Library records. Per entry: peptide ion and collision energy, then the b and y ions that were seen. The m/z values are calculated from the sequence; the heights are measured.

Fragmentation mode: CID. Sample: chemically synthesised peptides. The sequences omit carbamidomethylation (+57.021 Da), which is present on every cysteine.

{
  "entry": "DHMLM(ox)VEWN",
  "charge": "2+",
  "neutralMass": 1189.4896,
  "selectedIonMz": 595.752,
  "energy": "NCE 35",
  "mz_array": [249.112,253.093,319.140,322.630,372.164,384.134,436.686,448.183,497.218,529.725,538.239,547.251,644.253,694.286,743.321,807.371,872.364,938.411,1058.443,1075.470],
  "intensity_array": [0.004,0.028,0.326,0.007,0.019,0.045,0.045,0.347,0.156,0.885,0.206,0.271,0.502,0.101,1.000,0.019,0.951,0.018,0.553,0.004],
  "annotation": ["b4++","b2","y2","b5++","b6++","b3","b7++","y3","b4","b8++","y8++","y4","b5","y5","b6","y6","b7","y7","b8","y8"]
}

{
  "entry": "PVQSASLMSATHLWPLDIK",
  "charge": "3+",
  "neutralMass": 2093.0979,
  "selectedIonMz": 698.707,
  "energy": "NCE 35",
  "mz_array": [197.128,260.197,293.184,325.187,375.224,386.224,412.219,483.256,488.308,511.295,561.819,570.288,585.361,597.338,605.798,662.340,683.372,706.374,755.380,762.916,771.440,803.906,806.432,814.413,841.950,860.448,884.524,885.466,901.445,917.961,949.496,972.482,974.503,999.030,1021.583,1073.530,1122.631,1193.668,1210.589,1280.700,1323.673,1411.740,1509.752,1524.824,1611.856],
  "intensity_array": [0.009,0.123,0.007,0.112,0.013,0.006,0.023,0.038,0.014,0.028,0.011,0.034,0.209,0.078,0.111,0.082,0.088,0.032,0.091,0.051,0.121,0.026,0.261,0.027,0.078,0.042,0.067,0.513,0.024,0.169,1.000,0.010,0.011,0.084,0.054,0.008,0.021,0.016,0.008,0.018,0.025,0.006,0.097,0.002,0.001],
  "annotation": ["b2","y2","y5++","b3","y3","y6++","b4","b5","y4","y8++","y9++","b6","y5","y10++","b12++","b13++","b7","y12++","b14++","y13++","y6","b15++","y14++","b8","y15++","b16++","y7","y16++","b9","b17++","y17++","b10","b18++","y18++","y8","b11","y9","y10","b12","y11","b13","y12","b14","y13","y14"]
}

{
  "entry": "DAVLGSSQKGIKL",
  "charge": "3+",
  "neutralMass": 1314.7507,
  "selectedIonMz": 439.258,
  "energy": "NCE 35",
  "mz_array": [132.102,187.071,187.144,260.197,279.702,286.140,373.281,387.248,399.224,430.302,430.764,443.735,456.245,459.274,472.246,515.816,543.277,558.397,565.351,592.835,630.309,686.456,758.368,773.488,886.463,917.541,1056.568],
  "intensity_array": [0.017,0.177,0.177,0.026,0.005,0.268,0.018,0.025,0.130,0.167,0.167,0.001,0.009,0.867,0.002,1.000,0.013,0.006,0.933,0.023,0.008,0.001,0.002,0.002,0.001,0.001,0.002],
  "annotation": ["y1","b2","y3++","y2","y5++","b3","y3","y7++","b4","y4","y8++","b9++","b5","y9++","b10++","y10++","b6","y5","y11++","b12++","b7","y6","b8","y7","b9","y9","b11"]
}

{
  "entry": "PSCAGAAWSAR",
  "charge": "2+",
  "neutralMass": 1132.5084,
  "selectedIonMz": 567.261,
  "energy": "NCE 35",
  "mz_array": [175.119,185.092,246.156,331.174,333.188,345.123,395.204,416.160,473.181,475.219,519.267,544.218,590.305,615.255,661.342,718.363,789.400,801.335,888.367,949.431,959.404,1036.463],
  "intensity_array": [0.028,0.055,0.026,0.003,0.128,0.138,0.017,0.239,0.057,0.345,0.363,0.225,0.416,0.085,0.231,1.000,0.515,0.082,0.019,0.453,0.036,0.206],
  "annotation": ["y1","b2","y2","y6++","y3","b3","y8++","b4","b5","y9++","y4","b6","y5","b7","y6","y7","y8","b8","b9","y9","b10","y10"]
}

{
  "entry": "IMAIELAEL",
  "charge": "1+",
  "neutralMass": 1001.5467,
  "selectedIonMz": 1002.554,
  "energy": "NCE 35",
  "mz_array": [316.169,332.182,429.253,445.266,558.296,574.308,671.380,687.392,742.417,758.429,871.459,889.470],
  "intensity_array": [0.013,0.006,0.015,0.059,0.170,0.038,0.169,0.048,0.457,0.473,1.000,0.011],
  "annotation": ["b3","y3","b4","y4","b5","y5","b6","y6","b7","y7","b8","y8"]
}

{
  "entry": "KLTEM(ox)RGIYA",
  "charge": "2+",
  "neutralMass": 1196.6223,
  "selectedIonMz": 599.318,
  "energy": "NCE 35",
  "mz_array": [242.186,253.118,290.166,310.160,343.234,366.202,388.210,416.721,423.224,428.205,472.277,473.263,478.729,535.271,554.795,579.325,619.312,726.360,775.413,832.435,855.403,945.519,956.451,1069.535,1108.582],
  "intensity_array": [0.111,0.182,0.010,0.002,0.032,0.010,0.025,0.009,0.016,0.004,0.161,0.584,0.020,0.062,1.000,0.051,0.014,0.329,0.034,0.026,0.107,0.177,0.698,0.412,0.003],
  "annotation": ["b2","y2","y5++","b5++","b3","y3","b6++","b7++","y4","y7++","b4","b8++","y8++","y9++","b9++","y5","b5","y6","b6","b7","y7","b8","y8","y9","b9"]
}